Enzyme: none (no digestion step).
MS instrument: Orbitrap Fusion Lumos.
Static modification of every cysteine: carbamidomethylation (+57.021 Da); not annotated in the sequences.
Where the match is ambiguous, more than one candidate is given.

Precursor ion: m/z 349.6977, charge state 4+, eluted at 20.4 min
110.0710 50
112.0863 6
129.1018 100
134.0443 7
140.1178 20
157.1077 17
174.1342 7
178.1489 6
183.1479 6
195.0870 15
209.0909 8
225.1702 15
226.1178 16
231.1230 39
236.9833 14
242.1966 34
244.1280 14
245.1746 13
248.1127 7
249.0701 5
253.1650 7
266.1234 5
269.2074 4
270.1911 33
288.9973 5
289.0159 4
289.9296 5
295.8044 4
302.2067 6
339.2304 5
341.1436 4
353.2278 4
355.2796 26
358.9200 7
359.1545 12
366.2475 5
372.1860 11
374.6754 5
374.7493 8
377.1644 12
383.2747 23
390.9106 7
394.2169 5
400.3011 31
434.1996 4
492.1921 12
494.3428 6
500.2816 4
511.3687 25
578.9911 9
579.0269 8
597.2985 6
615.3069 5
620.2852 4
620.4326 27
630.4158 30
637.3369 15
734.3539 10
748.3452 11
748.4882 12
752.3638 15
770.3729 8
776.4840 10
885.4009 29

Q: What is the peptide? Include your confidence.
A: RILKHGAKDKDD (confidence 0.99)

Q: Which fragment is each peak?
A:
m/z 134.0443: y(1)
m/z 249.0701: y(2)
m/z 377.1644: y(3)
m/z 492.1921: y(4)
m/z 620.2852: y(5)
m/z 748.3452: y(7)
m/z 374.6754: y(7)(2+)
m/z 885.4009: y(8)
m/z 295.8044: y(8)(3+)
m/z 270.1911: b(2)
m/z 383.2747: b(3)
m/z 511.3687: b(4)
m/z 353.2278: b(6)(2+)
m/z 776.4840: b(7)
m/z 359.1545: y(3)-H2O
m/z 434.1996: y(8)-H2O(2+)
m/z 253.1650: b(2)-NH3
m/z 366.2475: b(3)-NH3
m/z 494.3428: b(4)-NH3
m/z 630.4158: b(5)-H2O
m/z 242.1966: a(2)
m/z 355.2796: a(3)
m/z 748.4882: a(7)
m/z 195.0870: int HG
m/z 244.1280: int KD
m/z 266.1234: int HGA
m/z 372.1860: int GAKD
m/z 394.2169: int KHGA
m/z 110.0710: immonium H
m/z 112.0863: immonium R-NH3